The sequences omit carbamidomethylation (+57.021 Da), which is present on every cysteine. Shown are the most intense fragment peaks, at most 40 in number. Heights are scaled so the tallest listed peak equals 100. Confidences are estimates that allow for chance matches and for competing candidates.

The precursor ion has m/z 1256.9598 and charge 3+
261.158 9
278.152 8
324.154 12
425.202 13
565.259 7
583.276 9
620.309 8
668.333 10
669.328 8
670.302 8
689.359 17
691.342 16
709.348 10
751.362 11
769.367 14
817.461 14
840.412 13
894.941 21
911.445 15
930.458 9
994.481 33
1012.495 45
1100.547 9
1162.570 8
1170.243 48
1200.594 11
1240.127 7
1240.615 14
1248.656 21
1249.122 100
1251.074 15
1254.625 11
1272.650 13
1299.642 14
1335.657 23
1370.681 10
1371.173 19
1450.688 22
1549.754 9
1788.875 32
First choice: IFPPETSASVAATPPPSTASAPAAVN(deam)SSASADKPLSNMK - probable
PTMs: deamidation on N26
Monoisotopic mass: 3767.8564 Da
Precursor mass error: +0.3 ppm
Cleavages seen: 13 of 38
Protein's organism: Homo sapiens
Neutral mass: 3767.858 Da
Assigned peaks:
b_2: 261.158
y_2: 278.152
int PPE: 324.154
int PPET: 425.202
int PPETSA: 583.276
y_13 2+: 668.333
y_6: 689.359
y_7: 817.461
y_18 2+: 894.941
b_9: 930.458
y_37 3+: 1170.243
y_25 2+: 1200.594
y_26-H2O 2+: 1240.127
y_26-NH3 2+: 1240.615
y_26 2+: 1249.122
b_13-H2O: 1254.625
b_13: 1272.650
y_27 2+: 1299.642
y_13: 1335.657
y_29 2+: 1370.681
y_29 2+ isotope: 1371.173
y_14: 1450.688
y_15: 1549.754
y_18: 1788.875

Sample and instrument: Sample species: Homo sapiens. Sample conditions: method: label-free. Proteins were cut into peptides with trypsin. The fragments were produced by HCD.